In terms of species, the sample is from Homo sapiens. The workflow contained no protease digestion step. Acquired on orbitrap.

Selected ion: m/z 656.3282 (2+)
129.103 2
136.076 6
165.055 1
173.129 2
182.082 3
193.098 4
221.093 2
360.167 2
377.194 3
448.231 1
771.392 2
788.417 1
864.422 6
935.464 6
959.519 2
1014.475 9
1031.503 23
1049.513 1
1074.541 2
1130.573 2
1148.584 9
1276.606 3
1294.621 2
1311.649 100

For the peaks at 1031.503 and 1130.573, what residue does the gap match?
The gap is 99.070, which matches valine (V), residue mass 99.068.

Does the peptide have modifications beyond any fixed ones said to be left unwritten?
No, nothing to report.

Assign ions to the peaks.
immonium Y	136.08
y1	182.08
a2	193.10
b2	221.09
b3-NH3	360.17
b3	377.19
b4	448.23
b7-NH3	771.39
b7	788.42
y7	864.42
y8	935.46
b9-NH3	1014.48
b9	1031.50
y9-NH3	1074.54
b10	1130.57
precursor	1311.65

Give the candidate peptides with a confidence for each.
GYRAPSRQDVY
Match probability: 99%
Could also be: n/a

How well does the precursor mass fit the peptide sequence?
The calculated m/z comes out at 656.3257, for an error of +3.9 ppm.

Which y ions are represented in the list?
y1, y7 and y8.

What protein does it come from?
Catenin delta-1 (CTNND1, O60716), residues 247 to 257.